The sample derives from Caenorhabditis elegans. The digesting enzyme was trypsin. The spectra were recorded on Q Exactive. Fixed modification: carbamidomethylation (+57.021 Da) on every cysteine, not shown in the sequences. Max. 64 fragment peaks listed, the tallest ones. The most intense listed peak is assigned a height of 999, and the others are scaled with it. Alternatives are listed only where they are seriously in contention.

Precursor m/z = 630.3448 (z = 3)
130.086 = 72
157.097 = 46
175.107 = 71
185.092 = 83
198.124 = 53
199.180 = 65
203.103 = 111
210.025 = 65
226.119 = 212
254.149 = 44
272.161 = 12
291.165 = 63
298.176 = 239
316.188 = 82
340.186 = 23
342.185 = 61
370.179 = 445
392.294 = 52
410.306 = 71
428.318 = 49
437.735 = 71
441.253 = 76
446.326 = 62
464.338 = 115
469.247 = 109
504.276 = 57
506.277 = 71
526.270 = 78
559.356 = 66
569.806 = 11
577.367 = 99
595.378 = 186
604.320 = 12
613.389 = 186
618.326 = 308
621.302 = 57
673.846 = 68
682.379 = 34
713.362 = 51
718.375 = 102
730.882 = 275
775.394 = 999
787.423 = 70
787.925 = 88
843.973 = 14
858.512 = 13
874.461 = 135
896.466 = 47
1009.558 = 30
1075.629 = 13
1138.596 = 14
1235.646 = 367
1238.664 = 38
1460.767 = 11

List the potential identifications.
TTILPQPELFKDMLSR [confident]

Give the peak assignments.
{"a2": 175.11, "b2-H2O": 185.09, "b2": 203.10, "b3-H2O": 298.18, "b3": 316.19, "internal-PEL": 340.19, "y4": 506.28, "y9++": 569.81, "y10++": 618.33, "y5": 621.30, "y11-NH3++": 673.85, "y12++": 730.88, "y13++": 787.42, "y13++ 13C": 787.93, "y14++": 843.97, "y7": 896.47, "y8": 1009.56, "y9": 1138.60, "y10": 1235.65, "y12": 1460.77}

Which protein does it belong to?
alanine transaminase (C32F10.8, O01685), residues 476 to 491.

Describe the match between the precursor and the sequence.
The m/z should be 630.3449 in theory, so the error is -0.1 ppm.